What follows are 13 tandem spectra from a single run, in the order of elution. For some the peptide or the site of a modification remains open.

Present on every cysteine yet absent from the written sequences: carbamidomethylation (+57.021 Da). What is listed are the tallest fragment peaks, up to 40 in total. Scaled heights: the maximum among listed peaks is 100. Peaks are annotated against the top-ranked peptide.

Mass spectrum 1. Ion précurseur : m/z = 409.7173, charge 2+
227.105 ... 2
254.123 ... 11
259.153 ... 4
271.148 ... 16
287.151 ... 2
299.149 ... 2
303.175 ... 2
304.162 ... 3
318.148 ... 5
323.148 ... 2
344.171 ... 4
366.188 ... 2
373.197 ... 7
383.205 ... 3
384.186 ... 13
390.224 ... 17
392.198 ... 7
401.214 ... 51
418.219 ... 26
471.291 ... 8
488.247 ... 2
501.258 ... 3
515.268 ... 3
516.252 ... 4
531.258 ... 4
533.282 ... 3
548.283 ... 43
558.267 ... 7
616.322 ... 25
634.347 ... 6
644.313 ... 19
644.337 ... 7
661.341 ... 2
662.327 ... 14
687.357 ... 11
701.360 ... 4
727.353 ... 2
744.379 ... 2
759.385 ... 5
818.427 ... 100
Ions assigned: 304.162 = y2, 401.214 = y3, 548.283 = y4, 271.148 = b3, 418.219 = b4, 515.268 = b5, 644.313 = b6, 383.205 = y3-H2O, 384.186 = y3-NH3, 531.258 = y4-NH3, 687.357 = y5-NH3, 744.379 = y6-NH3, 254.123 = b3-NH3, 390.224 = a4, 616.322 = a6, 818.427 = prec
Matches: {"GGRFPER": "very high, 98%"}
Molecular formula: C35H55N13O10 | Backbone bonds with an ion: 4 of 6 | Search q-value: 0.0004 | Source protein: N-succinylarginine dihydrolase 1 (astB1, Q9AAL4)

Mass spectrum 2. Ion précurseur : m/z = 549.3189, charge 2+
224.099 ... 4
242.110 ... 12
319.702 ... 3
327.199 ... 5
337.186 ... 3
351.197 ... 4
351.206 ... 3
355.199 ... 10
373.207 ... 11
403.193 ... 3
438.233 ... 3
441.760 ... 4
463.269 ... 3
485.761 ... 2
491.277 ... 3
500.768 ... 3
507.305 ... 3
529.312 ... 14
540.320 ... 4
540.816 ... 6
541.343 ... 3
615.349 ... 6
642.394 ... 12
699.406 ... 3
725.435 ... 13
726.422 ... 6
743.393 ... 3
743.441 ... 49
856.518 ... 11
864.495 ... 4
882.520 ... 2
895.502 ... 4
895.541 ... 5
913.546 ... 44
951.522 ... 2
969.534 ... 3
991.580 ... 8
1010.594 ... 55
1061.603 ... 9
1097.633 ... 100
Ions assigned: 373.207 = y3, 529.312 = y4, 642.394 = y5, 743.441 = y6, 856.518 = y7, 913.546 = y8, 1010.594 = y9, 242.110 = b3, 355.199 = b4, 725.435 = b7, 951.522 = b9, 726.422 = y6-NH3, 895.541 = y8-H2O, 224.099 = b3-H2O, 337.186 = b4-H2O, 438.233 = b5-H2O, 540.320 = prec-H2O 2+, 540.816 = prec-NH3 2+, 1097.633 = prec
Matches: {"SPGLTLRPEK": "very high, 99%"}
Molecular formula: C48H84N14O15 | Backbone bonds with an ion: 8 of 9 | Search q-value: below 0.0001 | Source protein: M23 family peptidoglycan-specific endopeptidase LdpF (ldpF, A0A0H3CDN2)

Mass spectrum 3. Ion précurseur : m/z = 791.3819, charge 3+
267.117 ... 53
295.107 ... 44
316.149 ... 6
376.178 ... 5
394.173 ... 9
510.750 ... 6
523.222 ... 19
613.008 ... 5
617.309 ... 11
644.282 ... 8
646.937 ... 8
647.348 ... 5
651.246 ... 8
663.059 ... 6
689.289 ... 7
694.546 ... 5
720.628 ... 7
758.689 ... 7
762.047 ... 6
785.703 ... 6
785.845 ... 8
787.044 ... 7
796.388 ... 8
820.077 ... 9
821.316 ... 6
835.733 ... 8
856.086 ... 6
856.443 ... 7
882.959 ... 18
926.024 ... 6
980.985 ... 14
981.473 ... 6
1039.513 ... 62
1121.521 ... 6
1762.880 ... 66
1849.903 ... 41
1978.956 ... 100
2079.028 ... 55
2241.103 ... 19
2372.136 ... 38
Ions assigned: 647.348 = y11 2+, 1762.880 = y15, 1849.903 = y16, 1978.956 = y17, 1039.513 = y18 2+, 2241.103 = y19, 295.107 = b2, 394.173 = b3, 523.222 = b4, 980.985 = y17-H2O 2+, 981.473 = y17-NH3 2+, 689.289 = b6-H2O, 267.117 = a2, 785.703 = prec-NH3 3+, 2372.136 = prec, 316.149 = VES internal
Matches: {"MYVESPNEEAPRPVQNQLDR": "high, 90%"}
Molecular formula: C100H158N30O35S | Backbone bonds with an ion: 6 of 19 | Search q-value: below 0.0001 | Source protein: Regulator of CtrA degradation RcdA (rcdA, A0A0H3CD07)

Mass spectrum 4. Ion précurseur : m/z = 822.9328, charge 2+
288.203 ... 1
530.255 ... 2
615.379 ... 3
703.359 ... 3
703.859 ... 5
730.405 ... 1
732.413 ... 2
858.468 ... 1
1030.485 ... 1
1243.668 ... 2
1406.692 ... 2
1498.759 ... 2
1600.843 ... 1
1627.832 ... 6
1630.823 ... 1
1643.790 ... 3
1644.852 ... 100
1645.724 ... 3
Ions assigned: 288.203 = y2, 615.379 = y5, 730.405 = y6, 858.468 = y7, 1243.668 = y11, 1030.485 = b10, 1498.759 = y14-H2O, 1644.852 = prec
Matches: {"KGDTSGQLQDVVELR": "high, 90%"}
Molecular formula: C68H117N21O26 | Backbone bonds with an ion: 5 of 14 | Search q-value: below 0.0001 | Source protein: Phosphoribosyl-AMP cyclohydrolase (hisI, B8GZS0)

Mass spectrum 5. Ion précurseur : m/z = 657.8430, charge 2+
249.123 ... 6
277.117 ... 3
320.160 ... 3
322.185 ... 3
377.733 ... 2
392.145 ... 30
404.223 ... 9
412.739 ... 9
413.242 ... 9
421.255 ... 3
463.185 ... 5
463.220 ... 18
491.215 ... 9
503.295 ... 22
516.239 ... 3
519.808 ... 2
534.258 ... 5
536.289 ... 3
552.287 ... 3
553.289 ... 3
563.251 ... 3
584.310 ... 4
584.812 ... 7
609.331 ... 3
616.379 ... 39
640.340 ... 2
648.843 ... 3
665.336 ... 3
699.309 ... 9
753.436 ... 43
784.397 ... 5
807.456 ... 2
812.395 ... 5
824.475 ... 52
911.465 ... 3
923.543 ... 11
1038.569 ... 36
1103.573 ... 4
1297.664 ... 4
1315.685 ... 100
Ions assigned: 404.223 = y4, 503.295 = y5, 616.379 = y6, 753.436 = y7, 824.475 = y8, 412.739 = y8 2+, 923.543 = y9, 1038.569 = y10, 584.310 = y11 2+, 277.117 = b2, 392.145 = b3, 491.215 = b4, 699.309 = b6, 812.395 = b7, 911.465 = b8, 249.123 = a2, 463.220 = a4, 784.397 = a7, 648.843 = prec-H2O 2+, 322.185 = AHL internal, 421.255 = VAHL internal, 413.242 = y8 2+ isotope
Matches: {"FEDVAHLVAGTR": "very high, 99%"}
Molecular formula: C58H91N17O18 | Backbone bonds with an ion: 8 of 11 | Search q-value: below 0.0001 | Source protein: Nitropropane dioxygenase/trans-enoyl-CoA reductase family (CCNA_03085, A0A0H3CC85)

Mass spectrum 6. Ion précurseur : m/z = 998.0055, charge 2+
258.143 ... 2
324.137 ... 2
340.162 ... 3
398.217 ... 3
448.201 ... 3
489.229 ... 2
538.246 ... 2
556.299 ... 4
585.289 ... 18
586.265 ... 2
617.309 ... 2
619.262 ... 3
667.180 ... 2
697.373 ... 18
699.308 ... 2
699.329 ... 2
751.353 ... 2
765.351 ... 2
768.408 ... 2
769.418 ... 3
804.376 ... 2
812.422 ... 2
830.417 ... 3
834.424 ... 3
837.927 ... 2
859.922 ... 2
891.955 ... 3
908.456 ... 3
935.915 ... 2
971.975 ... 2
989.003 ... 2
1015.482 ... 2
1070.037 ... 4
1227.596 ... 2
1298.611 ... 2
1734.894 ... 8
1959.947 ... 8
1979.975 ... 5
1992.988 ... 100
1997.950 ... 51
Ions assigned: 585.289 = y5, 699.329 = y6, 812.422 = y7, 1227.596 = y11, 1298.611 = y12, 398.217 = b3, 697.373 = b5, 768.408 = b6, 258.143 = y2-H2O, 989.003 = prec-H2O 2+
Matches: {"FLHWLATEGQINPPDEK": "high, 90%"}
Molecular formula: C92H135N23O27 | Backbone bonds with an ion: 6 of 16 | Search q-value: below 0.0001 | Source protein: Xaa-pro aminopeptidase (CCNA_01593, A0A0H3C8H0)

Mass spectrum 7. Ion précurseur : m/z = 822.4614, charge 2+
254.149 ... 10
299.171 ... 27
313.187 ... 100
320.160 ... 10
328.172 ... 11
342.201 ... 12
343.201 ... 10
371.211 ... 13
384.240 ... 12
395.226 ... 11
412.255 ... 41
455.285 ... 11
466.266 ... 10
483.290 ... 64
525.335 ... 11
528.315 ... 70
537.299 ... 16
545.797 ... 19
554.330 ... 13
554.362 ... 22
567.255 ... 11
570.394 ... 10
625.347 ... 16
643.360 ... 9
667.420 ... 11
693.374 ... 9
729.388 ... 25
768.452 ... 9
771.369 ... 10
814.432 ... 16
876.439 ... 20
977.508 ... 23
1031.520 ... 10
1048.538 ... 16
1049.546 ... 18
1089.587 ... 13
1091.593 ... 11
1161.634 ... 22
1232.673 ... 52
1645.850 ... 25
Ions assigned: 528.315 = y5, 729.388 = y7, 977.508 = y9, 1048.538 = y10, 1161.634 = y11, 1232.673 = y12, 313.187 = b3, 412.255 = b4, 483.290 = b5, 667.420 = b7, 768.452 = b8, 1031.520 = y10-NH3, 395.226 = b4-NH3, 466.266 = b5-NH3, 299.171 = AQV internal, 320.160 = ATF internal, 1049.546 = y10 isotope
Matches: {"IAQVAIATFSNPNGLK": "very high, 99%"}
Molecular formula: C74H122N20O22 | Backbone bonds with an ion: 8 of 15 | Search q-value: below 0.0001 | Source protein: Flagellar hook protein FlgE (flgE, P35806)

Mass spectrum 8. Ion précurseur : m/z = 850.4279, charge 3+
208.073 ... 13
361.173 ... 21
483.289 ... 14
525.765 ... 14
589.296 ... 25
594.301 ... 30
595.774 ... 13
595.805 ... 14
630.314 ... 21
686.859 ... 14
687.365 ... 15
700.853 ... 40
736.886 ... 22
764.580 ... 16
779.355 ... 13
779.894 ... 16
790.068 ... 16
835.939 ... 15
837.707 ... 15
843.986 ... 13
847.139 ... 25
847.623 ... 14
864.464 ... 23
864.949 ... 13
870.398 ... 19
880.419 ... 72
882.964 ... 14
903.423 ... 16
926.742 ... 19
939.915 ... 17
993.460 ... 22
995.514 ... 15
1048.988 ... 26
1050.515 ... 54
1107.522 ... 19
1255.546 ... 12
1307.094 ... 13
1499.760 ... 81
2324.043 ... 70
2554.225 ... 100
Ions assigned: 589.296 = y5, 880.419 = y8, 1050.515 = y10, 525.765 = y10 2+, 594.301 = b11 2+, 700.853 = b14 2+, 1499.760 = b15, 736.886 = y15-H2O 2+
Matches: {"LPSHPEGPPFQGGVVGLGAYELGDR": "low, 60%"}

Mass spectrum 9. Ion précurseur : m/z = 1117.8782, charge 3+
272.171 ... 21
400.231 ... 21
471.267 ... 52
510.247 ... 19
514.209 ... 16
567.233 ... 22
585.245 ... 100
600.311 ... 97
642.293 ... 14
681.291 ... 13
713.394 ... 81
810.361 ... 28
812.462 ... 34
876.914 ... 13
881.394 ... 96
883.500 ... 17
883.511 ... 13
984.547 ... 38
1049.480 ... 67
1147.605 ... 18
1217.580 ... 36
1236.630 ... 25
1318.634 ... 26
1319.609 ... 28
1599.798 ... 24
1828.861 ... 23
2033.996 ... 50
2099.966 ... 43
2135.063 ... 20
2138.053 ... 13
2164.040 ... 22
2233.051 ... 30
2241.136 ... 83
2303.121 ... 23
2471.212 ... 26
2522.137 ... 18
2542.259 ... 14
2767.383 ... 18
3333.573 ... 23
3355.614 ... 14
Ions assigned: 272.171 = y2, 400.231 = y3, 471.267 = y4, 600.311 = y5, 713.394 = y6, 812.462 = y7, 883.500 = y8, 984.547 = y9, 1147.605 = y10, 876.914 = y17 2+, 2033.996 = y20, 2135.063 = y21, 2303.121 = y23, 2471.212 = y25, 2542.259 = y26, 2767.383 = y29, 514.209 = b7, 585.245 = b8, 810.361 = b11, 881.394 = b12, 1049.480 = b14, 1217.580 = b16, 1318.634 = b17, 1599.798 = b20, 1828.861 = b23, 567.233 = b8-H2O, 2099.966 = b26-H2O, 2522.137 = b30-H2O
Matches: {"GGPGMGGAPGAAPAPATPLAGDGMSASYTAVIEAQRP": "very high, 99%"}
Molecular formula: C143H227N41O48S2 | Backbone bonds with an ion: 18 of 36 | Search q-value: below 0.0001 | Source protein: DUF4198 domain-containing protein (CCNA_03157, A0A0H3CE32)

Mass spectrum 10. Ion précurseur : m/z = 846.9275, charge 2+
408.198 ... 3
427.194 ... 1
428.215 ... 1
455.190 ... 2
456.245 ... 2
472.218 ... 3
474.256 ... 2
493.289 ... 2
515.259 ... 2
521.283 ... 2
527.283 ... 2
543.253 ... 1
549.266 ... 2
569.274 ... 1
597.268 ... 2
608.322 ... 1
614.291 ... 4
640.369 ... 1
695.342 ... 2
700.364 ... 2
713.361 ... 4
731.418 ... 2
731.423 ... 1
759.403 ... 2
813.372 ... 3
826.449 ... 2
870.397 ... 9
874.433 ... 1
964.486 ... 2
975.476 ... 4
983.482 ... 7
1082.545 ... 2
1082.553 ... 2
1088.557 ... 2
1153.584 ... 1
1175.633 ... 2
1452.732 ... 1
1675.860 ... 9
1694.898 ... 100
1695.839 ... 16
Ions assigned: 759.403 = y7, 874.433 = y8, 975.476 = y9, 1088.557 = y10, 474.256 = b5, 456.245 = b5-H2O, 700.364 = b7-H2O
Matches: {"SATLTMLTDGDAIDLR": "high, 90%"}
Molecular formula: C70H121N19O27S | Backbone bonds with an ion: 5 of 15 | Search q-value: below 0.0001 | Source protein: Cyanophycinase (CCNA_00613, A0A0H3C454)

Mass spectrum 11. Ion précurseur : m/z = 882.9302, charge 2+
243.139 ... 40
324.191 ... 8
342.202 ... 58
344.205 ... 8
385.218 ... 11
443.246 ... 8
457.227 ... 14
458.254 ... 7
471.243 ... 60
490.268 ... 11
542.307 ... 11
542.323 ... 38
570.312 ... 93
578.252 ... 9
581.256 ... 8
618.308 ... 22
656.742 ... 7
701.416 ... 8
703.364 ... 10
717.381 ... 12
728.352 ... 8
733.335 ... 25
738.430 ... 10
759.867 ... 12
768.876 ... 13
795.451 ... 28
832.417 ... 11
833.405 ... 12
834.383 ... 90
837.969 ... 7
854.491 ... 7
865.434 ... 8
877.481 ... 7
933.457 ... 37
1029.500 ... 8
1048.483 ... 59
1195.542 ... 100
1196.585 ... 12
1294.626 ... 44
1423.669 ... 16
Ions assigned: 618.308 = y6, 733.335 = y7, 834.383 = y8, 933.457 = y9, 1048.483 = y10, 1195.542 = y11, 1294.626 = y12, 1423.669 = y13, 768.876 = y14 2+, 342.202 = b3, 471.243 = b4, 570.312 = b5, 717.381 = b6, 832.417 = b7, 759.867 = y14-H2O 2+, 324.191 = b3-H2O
Matches: {"DLIEVFDVTDADDAVK": "very high, 99%"}
Molecular formula: C77H121N17O30 | Backbone bonds with an ion: 9 of 15 | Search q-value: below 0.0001 | Source protein: Enoyl-CoA hydratase (CCNA_00996, A0A0H3C8D1)

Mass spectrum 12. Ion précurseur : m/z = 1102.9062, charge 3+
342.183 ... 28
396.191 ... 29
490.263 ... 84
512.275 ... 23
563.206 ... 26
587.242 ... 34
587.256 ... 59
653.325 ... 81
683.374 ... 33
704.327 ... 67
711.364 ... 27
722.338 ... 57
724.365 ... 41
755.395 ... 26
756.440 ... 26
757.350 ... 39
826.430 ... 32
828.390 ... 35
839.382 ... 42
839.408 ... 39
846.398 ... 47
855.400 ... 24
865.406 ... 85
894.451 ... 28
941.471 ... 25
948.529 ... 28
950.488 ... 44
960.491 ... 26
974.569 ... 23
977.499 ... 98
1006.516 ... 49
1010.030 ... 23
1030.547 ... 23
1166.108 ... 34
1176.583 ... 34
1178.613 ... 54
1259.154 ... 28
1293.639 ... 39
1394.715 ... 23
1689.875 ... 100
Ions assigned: 490.263 = y5, 653.325 = y6, 724.365 = y7, 1178.613 = y12, 722.338 = b7, 977.499 = b10, 950.488 = y19-NH3 2+, 704.327 = b7-H2O, 846.398 = b9-H2O
Matches: {"TTTTSMVAALLDAGGLDPTVVNGGIINAYGTNAK": "low, 60%"}

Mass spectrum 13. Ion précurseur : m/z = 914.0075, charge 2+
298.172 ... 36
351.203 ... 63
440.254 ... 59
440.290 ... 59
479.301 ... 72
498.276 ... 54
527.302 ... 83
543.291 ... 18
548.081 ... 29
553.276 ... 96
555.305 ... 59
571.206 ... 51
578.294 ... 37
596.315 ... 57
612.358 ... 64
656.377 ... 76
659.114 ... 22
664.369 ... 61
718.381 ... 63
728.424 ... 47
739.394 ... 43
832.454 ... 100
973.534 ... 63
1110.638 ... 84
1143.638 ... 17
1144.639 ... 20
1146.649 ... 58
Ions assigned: 718.381 = y6, 973.534 = y9, 1143.638 = y11, 298.172 = b3, 440.254 = b5, 351.203 = b4-H2O, 553.276 = b6-H2O, 1144.639 = y11 isotope
Matches: {"SIPAAMLAVAALATLEER": "high, 90%"}
Molecular formula: C80H139N21O25S | Backbone bonds with an ion: 5 of 17 | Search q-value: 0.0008 | Source protein: NADH-ubiquinone oxidoreductase (CCNA_02993, A0A0H3CBZ3)

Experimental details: Sampled organism(s): Caulobacter vibrioides NA1000. Sample conditions: strain: NA1000; material: whole cells. Enzyme used for proteolysis: trypsin. Mass spectrometer: timsTOF Pro.